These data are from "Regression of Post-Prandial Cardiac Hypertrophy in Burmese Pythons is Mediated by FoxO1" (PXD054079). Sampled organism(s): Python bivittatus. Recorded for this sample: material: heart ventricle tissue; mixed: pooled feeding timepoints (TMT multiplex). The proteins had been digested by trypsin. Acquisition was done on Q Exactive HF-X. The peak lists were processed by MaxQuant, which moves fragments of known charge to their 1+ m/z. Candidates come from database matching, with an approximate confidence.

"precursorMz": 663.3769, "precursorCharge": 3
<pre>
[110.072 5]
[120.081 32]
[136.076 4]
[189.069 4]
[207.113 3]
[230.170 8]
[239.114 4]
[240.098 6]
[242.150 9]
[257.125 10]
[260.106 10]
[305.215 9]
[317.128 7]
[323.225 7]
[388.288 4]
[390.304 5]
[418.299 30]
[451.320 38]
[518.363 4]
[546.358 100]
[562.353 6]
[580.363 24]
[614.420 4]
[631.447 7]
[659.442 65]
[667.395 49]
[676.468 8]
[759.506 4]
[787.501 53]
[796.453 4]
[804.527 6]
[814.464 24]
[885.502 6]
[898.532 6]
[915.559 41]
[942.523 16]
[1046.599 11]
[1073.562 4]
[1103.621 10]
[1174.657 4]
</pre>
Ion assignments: 451.320 [y(1) +K(tmtpro)]; 580.363 [y(2) +E]; 667.395 [y(3) +S]; 814.464 [y(4) +F]; 885.502 [y(5) +A]; 942.523 [y(6) +G]; 1073.562 [y(7) +M]; 418.299 [b(1) +(tmtpro)-I]; 546.358 [b(2) +Q]; 659.442 [b(3) +I]; 787.501 [b(4) +Q]; 915.559 [b(5) +Q]; 1046.599 [b(6) +M]; 1103.621 [b(7) +G]; 1174.657 [b(8) +A]; 562.353 [y(2)-18]; 796.453 [y(4)-18]; 898.532 [b(5)-17]; 390.304 [a(1)]; 518.363 [a(2)]; 631.447 [a(3)]; 759.506 [a(4)]; 189.069 [int. MG]; 242.150 [int. QI]; 257.125 [int. QQ]; 260.106 [int. QM]; 317.128 [int. QMG]; 120.081 [Imm-F]; 305.215 [cleaved tag]
Call: (tmtpro)-IQIQQMGAFSEK(tmtpro)
Probability correct: 99%
Mods: a TMTpro tag on the N-terminus and a TMTpro tag on K12
Theoretical neutral mass: 1987.1058 Da
Error: +1.6 ppm
Matched intensity: 91%
Cleavages seen: 11 of 11
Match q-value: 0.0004
Source protein: LOW QUALITY PROTEIN: coiled-coil domain-containing protein 141 (CCDC141, A0A9F2N2T5)
Protein positions: 941-952
Species: Python bivittatus
Neutral mass: 1987.109 Da